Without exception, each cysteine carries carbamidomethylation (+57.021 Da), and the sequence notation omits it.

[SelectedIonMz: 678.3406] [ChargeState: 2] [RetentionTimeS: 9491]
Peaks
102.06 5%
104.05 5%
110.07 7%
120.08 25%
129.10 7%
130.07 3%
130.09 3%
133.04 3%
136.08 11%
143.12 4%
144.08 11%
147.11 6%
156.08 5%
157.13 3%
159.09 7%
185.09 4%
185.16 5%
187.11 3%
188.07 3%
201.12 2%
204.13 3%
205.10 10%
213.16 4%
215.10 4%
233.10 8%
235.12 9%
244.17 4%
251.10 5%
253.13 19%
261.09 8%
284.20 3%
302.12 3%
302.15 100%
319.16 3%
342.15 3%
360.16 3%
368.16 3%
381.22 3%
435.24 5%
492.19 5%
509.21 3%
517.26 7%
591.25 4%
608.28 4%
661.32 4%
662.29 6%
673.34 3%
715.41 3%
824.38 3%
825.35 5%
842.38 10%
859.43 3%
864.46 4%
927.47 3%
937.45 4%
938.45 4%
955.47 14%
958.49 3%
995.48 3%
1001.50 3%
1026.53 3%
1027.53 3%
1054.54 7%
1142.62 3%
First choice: QHNEVAYLVPW (secure)
Elemental formula: C64H90N16O17; Calculated monoisotopic mass: 1354.6670 Da; Precursor mass error: -0.2 ppm; Share of listed intensity explained: 50%; Bond coverage: 6 of 10; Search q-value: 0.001; From protein: Nipsnap homolog 3A (NIPSNAP3A, A0A8V0YMM3); Taxon: Gallus gallus; Precursor neutral mass: 1354.667 Da; Peptide ends: one end was not made by the enzyme; Order not shown by the fragments: Q1-E4, A6-Y7
Peak assignments:
| m/z | ion |
|---|---|
| 102.06 | imm. E |
| 110.07 | imm. H |
| 136.08 | imm. Y |
| 159.09 | imm. W |
| 185.16 | internal LV-CO |
| 205.10 | y1 |
| 213.16 | internal LV |
| 302.15 | y2 |
| 492.19 | b4-NH3 |
| 509.21 | b4 |
| 591.25 | b5-NH3 |
| 608.28 | b5 |
| 662.29 | b6-NH3 |
| 825.35 | b7-NH3 |
| 842.38 | b7 |
| 927.47 | a8 |
| 937.45 | b8-H2O |
| 938.45 | b8-H2O isotope |
| 955.47 | b8 |
| 1054.54 | b9 |

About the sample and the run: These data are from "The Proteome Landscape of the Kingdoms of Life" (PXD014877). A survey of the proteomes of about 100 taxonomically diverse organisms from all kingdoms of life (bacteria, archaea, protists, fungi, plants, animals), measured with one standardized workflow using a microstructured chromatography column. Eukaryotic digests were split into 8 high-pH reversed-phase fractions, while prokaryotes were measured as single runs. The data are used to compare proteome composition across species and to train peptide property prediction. Recorded for this sample: organism: Gallus gallus; fraction: high-pH fraction 7. Digest: trypsin. Setup: Q Exactive, HCD.